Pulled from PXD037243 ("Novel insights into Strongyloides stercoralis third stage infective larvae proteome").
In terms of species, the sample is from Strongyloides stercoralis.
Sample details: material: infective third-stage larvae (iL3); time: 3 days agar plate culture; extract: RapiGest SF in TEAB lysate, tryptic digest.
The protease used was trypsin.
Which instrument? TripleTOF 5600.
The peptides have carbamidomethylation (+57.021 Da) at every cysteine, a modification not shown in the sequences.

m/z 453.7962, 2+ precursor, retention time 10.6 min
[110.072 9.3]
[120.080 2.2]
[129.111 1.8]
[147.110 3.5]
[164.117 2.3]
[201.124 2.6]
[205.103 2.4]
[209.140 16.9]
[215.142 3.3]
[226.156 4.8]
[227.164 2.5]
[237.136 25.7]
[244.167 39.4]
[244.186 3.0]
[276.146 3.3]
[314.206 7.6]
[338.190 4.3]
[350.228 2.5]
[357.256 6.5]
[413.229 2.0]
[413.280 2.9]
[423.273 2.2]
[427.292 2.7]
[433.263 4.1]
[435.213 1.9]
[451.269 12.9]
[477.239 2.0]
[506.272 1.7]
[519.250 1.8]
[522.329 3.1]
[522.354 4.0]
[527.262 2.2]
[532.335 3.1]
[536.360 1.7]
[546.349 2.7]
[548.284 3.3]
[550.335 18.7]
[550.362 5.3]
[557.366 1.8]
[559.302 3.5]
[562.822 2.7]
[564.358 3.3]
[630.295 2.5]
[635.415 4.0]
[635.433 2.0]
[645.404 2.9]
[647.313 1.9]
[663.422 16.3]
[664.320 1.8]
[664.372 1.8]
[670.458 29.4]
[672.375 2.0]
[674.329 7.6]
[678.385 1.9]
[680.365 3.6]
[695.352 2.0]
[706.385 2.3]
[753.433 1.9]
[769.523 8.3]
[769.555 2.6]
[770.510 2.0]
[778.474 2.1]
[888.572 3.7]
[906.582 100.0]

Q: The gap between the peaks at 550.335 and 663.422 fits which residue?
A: Taking the difference yields 113.087, in agreement with leucine or isoleucine (L/I), residue mass 113.084.

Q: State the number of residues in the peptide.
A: It has 8 residues.

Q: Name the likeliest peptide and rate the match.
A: HVTLVLPK
Confidence: 99%
Other contenders: none close

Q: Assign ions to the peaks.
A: {"H immonium": 110.072, "int. VT": 201.124, "a2+": 209.140, "int. TL": 215.142, "y2-H2O+": 226.156, "b2+": 237.136, "y2+": 244.167, "int. VTL": 314.206, "y3+": 357.256, "int. VTLV": 413.280, "a4+": 423.273, "int. TLVL": 427.292, "b4-H2O+": 433.263, "b4+": 451.269, "b5+": 550.335, "b6+": 663.422, "y6+": 670.458, "y7+": 769.523, "parent+": 906.582}

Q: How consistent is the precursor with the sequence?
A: The m/z should be 453.7922 in theory, so the error is +8.8 ppm.

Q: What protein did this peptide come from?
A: Transthyretin-like family protein (A0A0K0DSX1), residues 104 to 111.